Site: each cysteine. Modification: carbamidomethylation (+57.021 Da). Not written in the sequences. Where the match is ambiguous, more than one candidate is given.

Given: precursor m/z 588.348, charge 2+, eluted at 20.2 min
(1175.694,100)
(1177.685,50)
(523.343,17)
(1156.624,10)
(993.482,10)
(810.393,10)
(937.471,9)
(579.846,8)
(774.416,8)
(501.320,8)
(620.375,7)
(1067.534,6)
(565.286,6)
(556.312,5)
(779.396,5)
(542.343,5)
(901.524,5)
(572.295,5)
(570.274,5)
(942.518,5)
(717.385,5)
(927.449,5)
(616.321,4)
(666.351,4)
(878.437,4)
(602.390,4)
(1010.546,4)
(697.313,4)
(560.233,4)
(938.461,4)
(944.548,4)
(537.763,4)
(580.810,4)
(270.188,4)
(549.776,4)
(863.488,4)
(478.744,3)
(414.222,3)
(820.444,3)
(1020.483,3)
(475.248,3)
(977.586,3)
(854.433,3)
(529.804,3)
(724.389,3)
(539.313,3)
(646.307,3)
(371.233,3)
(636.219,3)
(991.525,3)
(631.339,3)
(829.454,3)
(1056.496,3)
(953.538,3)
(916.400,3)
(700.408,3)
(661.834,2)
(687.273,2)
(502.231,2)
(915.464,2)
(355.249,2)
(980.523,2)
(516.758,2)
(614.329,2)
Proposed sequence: VVRPAPPPSQK (60%)
Fragment matches: 355.249 is b3; 523.343 is b5; 529.804 is y10-H2O++; 556.312 is y5; 579.846 is precursor-NH3++; 602.390 is b6-H2O; 700.408 is b7-NH3; 724.389 is y7; 901.524 is b9; 1175.694 is precursor

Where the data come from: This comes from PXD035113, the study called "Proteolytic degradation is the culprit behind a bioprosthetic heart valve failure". Sampled organism(s): Homo sapiens. The proteins were cleaved with trypsin. Source instrument: maXis.